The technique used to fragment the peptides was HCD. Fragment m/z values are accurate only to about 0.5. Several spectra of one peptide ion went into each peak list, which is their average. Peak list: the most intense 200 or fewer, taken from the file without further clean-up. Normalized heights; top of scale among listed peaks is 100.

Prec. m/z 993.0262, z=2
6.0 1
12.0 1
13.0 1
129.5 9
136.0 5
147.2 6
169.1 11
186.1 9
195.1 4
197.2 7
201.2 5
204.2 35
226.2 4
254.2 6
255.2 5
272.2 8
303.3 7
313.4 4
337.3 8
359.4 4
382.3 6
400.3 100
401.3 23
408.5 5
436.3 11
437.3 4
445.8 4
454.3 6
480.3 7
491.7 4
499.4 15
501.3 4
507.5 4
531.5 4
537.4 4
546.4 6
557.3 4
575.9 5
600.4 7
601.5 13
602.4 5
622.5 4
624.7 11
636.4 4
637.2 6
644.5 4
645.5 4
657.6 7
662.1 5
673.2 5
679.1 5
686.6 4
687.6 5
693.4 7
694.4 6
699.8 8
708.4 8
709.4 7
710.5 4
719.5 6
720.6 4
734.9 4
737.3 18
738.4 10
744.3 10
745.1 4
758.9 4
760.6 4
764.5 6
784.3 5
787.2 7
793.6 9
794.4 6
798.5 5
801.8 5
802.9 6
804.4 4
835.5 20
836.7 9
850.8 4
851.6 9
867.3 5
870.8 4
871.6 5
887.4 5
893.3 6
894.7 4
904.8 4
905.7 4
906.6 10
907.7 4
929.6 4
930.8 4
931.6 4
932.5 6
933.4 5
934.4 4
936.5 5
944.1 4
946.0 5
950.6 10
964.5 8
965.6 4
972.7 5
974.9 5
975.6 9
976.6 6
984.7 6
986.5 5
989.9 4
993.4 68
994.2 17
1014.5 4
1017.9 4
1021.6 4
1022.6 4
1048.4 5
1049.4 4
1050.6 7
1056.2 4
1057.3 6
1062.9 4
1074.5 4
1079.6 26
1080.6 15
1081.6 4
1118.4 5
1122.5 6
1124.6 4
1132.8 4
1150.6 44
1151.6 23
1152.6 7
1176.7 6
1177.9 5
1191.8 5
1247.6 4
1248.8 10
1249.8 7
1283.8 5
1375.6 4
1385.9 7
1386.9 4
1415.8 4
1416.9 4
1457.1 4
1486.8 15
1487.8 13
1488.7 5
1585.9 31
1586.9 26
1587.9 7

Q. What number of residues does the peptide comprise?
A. Residues: 21.

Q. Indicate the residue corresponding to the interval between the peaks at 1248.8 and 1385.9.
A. Delta = 137.1; match: histidine (H) (residue mass 137.1).

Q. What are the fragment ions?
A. y1 +K = 147.2 | y2 +G = 204.2 | y3 +V = 303.3 | y4 +P = 400.3 | y5 +V = 499.4 | y9 = 835.5 | y10 +A = 906.6 | y11 +D = 1021.6 | y13 +GL = 1191.8 | y14 +G = 1248.8 | y15 +H = 1385.9 | b2 +SL = 201.2 | b3 +A = 272.2 | b4 +E = 401.3 | b6 +QA = 600.4 | b7 +H = 737.3 | b9 +GG = 851.6 | b10 +L = 964.5 | b11 +D = 1079.6 | b12 +A = 1150.6 | b13 +P = 1247.6 | b15 +PA = 1415.8 | b15^2+ = 708.4 | b16 +A = 1486.8 | b17 +V = 1585.9 | y2-H2O = 186.1 | y4-H2O = 382.3 | b3-H2O = 254.2 | b7-H2O = 719.5 | a5 = 501.3 | b13^2+ or y14^2+ = 624.7 | y9 iso1 = 836.7 | y10 iso1 = 907.7 | b10 iso1 = 965.6 | b11 iso1 = 1080.6 | b12 iso1 = 1151.6 | y14 iso1 = 1249.8 | y15 iso1 = 1386.9 | b15 iso1 = 1416.9 | b16 iso1 = 1487.8 | b17 iso1 = 1586.9

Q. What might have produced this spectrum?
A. SLAEQAHGGLDAPPAAVPVGK [0.99]

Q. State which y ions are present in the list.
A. y1, y2, y3, y4, y5, y9, y10, y11, y13, y14 and y15.

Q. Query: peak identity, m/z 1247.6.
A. The ion at m/z 1247.6 is b13, corresponding to the first 13 residues (SLAEQAHGGLDAP), charge 1+.

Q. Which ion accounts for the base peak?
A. m/z 400.3 is labelled y4, which refers to the last 4 residues (PVGK), charge 1+.